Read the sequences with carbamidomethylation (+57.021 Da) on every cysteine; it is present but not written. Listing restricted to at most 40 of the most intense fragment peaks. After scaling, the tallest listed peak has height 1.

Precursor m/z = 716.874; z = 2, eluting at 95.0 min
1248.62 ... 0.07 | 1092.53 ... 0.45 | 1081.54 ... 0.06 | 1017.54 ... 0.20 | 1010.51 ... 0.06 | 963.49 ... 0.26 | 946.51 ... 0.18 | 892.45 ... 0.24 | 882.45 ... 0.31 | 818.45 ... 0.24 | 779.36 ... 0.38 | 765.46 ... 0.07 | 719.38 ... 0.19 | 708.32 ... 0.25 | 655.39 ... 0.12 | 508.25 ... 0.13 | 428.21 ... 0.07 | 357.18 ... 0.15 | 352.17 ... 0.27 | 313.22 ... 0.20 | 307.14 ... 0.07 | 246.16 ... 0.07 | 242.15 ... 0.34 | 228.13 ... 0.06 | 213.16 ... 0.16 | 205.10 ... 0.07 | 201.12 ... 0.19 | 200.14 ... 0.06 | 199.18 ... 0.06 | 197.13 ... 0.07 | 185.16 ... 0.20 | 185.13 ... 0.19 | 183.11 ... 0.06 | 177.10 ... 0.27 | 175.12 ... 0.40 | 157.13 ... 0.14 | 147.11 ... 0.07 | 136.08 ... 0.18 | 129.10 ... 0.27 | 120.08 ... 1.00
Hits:
#1 LAGVEAIAAEGFER, probability 0.99
Elemental formula: C63H101N17O21; Calculated monoisotopic mass: 1431.7358 Da; Share of listed intensity explained: 56%; Precursor neutral mass: 1431.733 Da; Residues whose order the peaks leave open: L1-A2, A9-E10, G11-E13
Identified fragments: 175.12 y1; 508.25 y4; 708.32 y6; 779.36 y7; 892.45 y8; 963.49 y9; 1092.53 y10; 1248.62 y12; 185.13 b2; 242.15 b3; 157.13 a2; 177.10 int GF-CO; 205.10 int GF; 228.13 int AGV; 357.18 int AGVE; 120.08 immonium F

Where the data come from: Proteins were digested with trypsin. The instrument was Q Exactive HF.